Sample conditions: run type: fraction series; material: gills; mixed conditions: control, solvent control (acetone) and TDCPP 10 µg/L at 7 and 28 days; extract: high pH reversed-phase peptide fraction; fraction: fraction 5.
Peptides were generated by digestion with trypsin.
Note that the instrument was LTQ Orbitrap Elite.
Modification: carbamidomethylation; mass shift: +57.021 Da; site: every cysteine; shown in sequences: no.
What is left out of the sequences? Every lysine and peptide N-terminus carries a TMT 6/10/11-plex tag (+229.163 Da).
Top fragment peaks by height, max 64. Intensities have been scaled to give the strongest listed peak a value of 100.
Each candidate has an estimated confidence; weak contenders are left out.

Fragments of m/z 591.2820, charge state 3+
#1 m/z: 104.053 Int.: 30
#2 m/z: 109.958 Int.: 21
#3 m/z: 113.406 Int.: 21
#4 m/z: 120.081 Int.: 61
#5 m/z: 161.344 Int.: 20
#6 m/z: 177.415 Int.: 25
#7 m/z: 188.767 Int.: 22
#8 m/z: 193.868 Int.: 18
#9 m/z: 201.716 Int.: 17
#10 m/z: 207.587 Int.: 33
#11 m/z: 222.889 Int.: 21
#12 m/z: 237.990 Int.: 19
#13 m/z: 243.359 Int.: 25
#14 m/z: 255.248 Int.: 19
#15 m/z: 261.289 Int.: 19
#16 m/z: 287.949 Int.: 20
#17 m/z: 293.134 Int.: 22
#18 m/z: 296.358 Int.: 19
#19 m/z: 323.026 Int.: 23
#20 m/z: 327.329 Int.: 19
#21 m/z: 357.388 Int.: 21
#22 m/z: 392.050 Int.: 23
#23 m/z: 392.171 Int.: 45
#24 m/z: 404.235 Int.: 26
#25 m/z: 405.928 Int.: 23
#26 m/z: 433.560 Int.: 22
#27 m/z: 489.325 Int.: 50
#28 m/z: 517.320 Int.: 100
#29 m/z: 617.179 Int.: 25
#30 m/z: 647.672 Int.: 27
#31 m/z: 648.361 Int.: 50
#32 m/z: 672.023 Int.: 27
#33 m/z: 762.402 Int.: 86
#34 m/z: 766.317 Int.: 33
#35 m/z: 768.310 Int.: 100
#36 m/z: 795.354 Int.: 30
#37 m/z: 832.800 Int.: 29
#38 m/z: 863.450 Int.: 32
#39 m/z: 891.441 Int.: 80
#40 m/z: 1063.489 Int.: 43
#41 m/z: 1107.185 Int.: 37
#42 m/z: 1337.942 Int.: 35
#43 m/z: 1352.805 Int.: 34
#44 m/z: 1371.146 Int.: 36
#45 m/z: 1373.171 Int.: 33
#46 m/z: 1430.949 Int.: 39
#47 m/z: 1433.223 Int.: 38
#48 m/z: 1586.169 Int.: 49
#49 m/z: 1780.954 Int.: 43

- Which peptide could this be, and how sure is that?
  SSLMNEIFNDGCR
Estimated probability: 0.99
Could also be: none close

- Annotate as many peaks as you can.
  imm M 104.053, imm F 120.081, y3 392.171, b2 404.235, a3 489.325, b3 517.320, b4 648.361, b5 762.402, y6 768.310, a6 863.450, b6 891.441

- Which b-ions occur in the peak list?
  b2, b3, b4, b5 and b6.